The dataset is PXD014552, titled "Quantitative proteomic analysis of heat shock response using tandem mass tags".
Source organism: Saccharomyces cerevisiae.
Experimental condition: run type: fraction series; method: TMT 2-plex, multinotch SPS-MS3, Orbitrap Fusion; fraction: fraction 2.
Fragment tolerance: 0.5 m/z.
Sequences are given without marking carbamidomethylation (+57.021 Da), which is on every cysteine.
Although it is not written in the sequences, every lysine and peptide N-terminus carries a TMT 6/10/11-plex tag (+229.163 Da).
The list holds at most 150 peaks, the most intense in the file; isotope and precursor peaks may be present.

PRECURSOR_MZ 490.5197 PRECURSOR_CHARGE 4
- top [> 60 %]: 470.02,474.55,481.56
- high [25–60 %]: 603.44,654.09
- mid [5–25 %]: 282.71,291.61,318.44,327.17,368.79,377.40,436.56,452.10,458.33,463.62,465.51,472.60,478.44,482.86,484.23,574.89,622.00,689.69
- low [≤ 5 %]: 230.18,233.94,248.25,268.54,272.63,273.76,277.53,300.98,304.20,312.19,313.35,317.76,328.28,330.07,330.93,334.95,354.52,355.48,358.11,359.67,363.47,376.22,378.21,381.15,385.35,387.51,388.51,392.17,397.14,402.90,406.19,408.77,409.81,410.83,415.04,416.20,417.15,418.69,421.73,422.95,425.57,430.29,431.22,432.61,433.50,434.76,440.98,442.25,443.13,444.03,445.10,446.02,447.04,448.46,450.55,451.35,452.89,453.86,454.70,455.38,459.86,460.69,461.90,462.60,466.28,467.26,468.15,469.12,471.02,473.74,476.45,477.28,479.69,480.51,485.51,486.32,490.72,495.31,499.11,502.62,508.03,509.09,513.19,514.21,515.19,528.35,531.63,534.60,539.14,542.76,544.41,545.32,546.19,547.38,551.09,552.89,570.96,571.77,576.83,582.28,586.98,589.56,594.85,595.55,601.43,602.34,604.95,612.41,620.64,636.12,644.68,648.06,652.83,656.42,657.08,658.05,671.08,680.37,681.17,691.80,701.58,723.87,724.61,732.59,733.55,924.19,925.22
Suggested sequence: AGHSATGGM(ox)KLGGGAGR
Match probability: 0.99
Intensity explained: 36%
Bond coverage: 10 of 16
Protein: Coatomer subunit delta (RET2, P43621)
Protein positions: 243-259
Observed mass: 1958.050 Da
Stretches of unproven order: A1-G2, G8-M9, G13-R17
Annotation: 474.55 y6, 654.09 y12^2, 603.44 y11^2, 458.33 b10^3, 472.60 y8^2, 689.69 y13^2, 574.89 y10^2, 291.61 b4^2, 327.17 b5^2, 436.56 y12^3, 467.26 a3, 495.31 b3, 358.11 b2, 417.15 y5